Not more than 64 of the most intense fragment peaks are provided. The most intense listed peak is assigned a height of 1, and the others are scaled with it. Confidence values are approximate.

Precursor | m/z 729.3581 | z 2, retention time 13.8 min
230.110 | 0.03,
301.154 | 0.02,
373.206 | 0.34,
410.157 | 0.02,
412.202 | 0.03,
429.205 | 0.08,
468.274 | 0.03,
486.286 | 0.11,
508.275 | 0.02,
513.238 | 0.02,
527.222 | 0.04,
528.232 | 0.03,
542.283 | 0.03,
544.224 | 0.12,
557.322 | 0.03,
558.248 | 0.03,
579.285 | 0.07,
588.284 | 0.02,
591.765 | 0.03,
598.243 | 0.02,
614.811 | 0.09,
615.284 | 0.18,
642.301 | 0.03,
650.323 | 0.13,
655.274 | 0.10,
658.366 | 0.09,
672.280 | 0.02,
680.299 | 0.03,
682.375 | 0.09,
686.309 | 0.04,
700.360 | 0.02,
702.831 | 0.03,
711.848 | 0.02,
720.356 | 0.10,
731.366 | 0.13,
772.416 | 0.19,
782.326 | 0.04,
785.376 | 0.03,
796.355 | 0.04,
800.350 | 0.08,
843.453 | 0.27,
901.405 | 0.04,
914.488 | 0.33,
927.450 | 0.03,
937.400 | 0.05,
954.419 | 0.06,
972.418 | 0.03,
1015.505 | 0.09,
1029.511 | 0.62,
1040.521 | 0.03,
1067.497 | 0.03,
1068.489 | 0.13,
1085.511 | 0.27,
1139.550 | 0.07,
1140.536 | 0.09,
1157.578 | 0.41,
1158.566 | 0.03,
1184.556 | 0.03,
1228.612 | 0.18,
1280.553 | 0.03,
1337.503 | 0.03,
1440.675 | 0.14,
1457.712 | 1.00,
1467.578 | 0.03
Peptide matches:
1. SAAAQDAANTALPEK 0.99
Modified residues: none | Formula: C60H100N18O24 | Calculated monoisotopic mass: 1456.7158 Da | Precursor error: -9.7 ppm | Cleavages seen: 11 of 14 | Protein: Mitochondrial import inner membrane translocase subunit TIM50 (PDIGIT_LOCUS7857, A0A9W4XK09) | Protein's organism: Periconia digitata | Precursor neutral mass: 1456.702 Da | Specificity: one end was not made by the enzyme
Fragment annotation: 230.110 (b3); 301.154 (b4); 373.206 (y3); 429.205 (b5); 468.274 (y4-H2O); 486.286 (y4); 544.224 (b6); 557.322 (y5); 579.285 (y11^2); 598.243 (b7-NH3); 614.811 (y12^2); 615.284 (b7); 650.323 (y13^2); 658.366 (y6); 686.309 (b8); 720.356 (p-H2O^2); 772.416 (y7); 782.326 (b9-H2O); 800.350 (b9); 843.453 (y8); 901.405 (b10); 914.488 (y9); 954.419 (b11-H2O); 972.418 (b11); 1029.511 (y10); 1067.497 (b12-H2O); 1068.489 (b12-NH3); 1085.511 (b12); 1139.550 (y11-H2O); 1140.536 (y11-NH3); 1157.578 (y11); 1228.612 (y12); 1457.712 (p)

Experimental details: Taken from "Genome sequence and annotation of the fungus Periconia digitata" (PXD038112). Taxon: Periconia digitata. Experimental condition: strain: Y3 (CNCM I-4278); material: mycelium. Protein digestion was performed with trypsin. Acquisition instrument: timsTOF Pro.